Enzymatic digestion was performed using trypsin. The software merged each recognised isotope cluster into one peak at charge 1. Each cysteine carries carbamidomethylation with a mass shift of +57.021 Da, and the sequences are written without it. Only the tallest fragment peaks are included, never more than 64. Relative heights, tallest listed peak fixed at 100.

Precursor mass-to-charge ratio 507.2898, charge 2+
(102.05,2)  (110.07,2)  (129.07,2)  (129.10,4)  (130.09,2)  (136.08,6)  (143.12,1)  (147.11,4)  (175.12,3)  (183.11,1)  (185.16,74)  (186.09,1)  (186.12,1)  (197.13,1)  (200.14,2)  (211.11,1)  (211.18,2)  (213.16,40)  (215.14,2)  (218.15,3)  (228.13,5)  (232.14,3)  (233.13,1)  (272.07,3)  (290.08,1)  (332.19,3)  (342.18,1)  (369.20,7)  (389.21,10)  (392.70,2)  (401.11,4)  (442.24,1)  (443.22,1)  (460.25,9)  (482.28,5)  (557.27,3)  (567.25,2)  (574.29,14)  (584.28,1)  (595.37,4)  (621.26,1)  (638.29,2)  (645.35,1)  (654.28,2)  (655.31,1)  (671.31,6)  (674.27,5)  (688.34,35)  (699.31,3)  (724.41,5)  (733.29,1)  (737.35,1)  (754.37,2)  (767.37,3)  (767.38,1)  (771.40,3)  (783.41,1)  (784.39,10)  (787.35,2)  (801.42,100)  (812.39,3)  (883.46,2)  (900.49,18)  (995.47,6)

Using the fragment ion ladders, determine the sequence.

With m/z 507.2898 and charge 2+, the precursor has a neutral mass of 1012.565 Da.

From a start of water plus a proton (19.018), the y ions read from the C-terminal end:
y1 147.11: +128.09 = K
y2 218.15: +71.04 = A
y3 332.19: +114.04 = N
y4 389.21: +57.02 = G
y5 460.25: +71.04 = A
y6 574.29: +114.04 = N
y7 688.34: +114.05 = N
y8 801.42: +113.08 = L/I
y9 900.49: +99.07 = V
From the final y ion to the full peptide (MH+): 113.08 = L/I

Result: IVLNNAGNAK, 1012.567 Da (calculated). The mass differences alone cannot distinguish L from I.

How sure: confident
Annotation:
129.07,int AG
129.10,y1-H2O
130.09,y1-NH3
147.11,y1
185.16,a2
186.09,int NA
200.14,y2-H2O
213.16,b2
218.15,y2
228.13,int LN
332.19,y3
342.18,int LNN
389.21,y4
392.70,y8-NH3++
442.24,y9-NH3++
443.22,y5-NH3
460.25,y5
557.27,y6-NH3
574.29,y6
671.31,y7-NH3
688.34,y7
784.39,y8-NH3
801.42,y8
883.46,y9-NH3
900.49,y9